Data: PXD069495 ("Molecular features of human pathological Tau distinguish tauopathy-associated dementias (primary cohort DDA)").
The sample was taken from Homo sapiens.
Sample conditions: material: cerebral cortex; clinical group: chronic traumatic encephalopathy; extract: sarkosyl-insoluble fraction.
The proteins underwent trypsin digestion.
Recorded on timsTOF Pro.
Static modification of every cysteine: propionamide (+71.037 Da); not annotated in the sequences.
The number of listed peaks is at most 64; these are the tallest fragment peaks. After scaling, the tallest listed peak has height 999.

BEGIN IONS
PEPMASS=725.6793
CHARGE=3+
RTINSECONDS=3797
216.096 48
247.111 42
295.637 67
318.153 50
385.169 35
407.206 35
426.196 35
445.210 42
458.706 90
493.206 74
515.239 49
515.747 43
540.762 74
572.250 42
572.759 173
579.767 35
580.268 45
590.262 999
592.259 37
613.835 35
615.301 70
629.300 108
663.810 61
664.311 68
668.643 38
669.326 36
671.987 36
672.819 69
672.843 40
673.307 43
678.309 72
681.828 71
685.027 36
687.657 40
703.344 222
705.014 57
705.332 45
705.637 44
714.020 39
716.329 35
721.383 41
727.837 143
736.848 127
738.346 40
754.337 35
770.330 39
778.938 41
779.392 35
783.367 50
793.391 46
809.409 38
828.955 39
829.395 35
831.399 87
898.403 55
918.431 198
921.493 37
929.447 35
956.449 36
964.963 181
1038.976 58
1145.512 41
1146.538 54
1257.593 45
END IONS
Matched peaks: 493.206 = y(4); 590.262 = y(5) +P; 295.637 = y(5)++; 703.344 = y(6) +I; 831.399 = y(7) +Q; 918.431 = y(8) +S; 1146.538 = y(10) +DL; 829.395 = y(14)++; 929.447 = y(16)++ +EA; 964.963 = y(17)++ +A; 247.111 = b(2) +VM(+15.99); 318.153 = b(3) +A; 385.169 = b(7)++; 458.706 = b(8)++ +F; 515.239 = b(9)++ +I; 572.759 = b(10)++ +D; 1257.593 = b(11) +L; 629.300 = b(11)++; 672.819 = b(12)++ +S; 736.848 = b(13)++ +Q; 793.391 = b(14)++ +I; 956.449 = y(17)-NH3++; 705.332 = b(7)-CH4SO; 898.403 = b(8)-H2O; 663.810 = b(12)-H2O++; 664.311 = b(12)-NH3++; 727.837 = b(13)-H2O++; 216.096 = SQ internal
Assignment: VM(+15.99)AEANHFIDLSQIPCN(+0.98)GK
Confidence: 95%
Molecular formula: C93H147N25O31S2
Calculated mass: 2174.0136 Da
Precursor error: +1.1 ppm
Intensity explained: 67%
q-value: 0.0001
Protein match: UDP-N-acetylglucosamine--peptide N-acetylglucosaminyltransferase 110 kDa subunit (OGT, O15294)
Location: 605-623
Species: Homo sapiens
Neutral mass: 2174.016 Da
Stretches of unproven order: V1-M2, E4-A5, N6-H7, C16-K19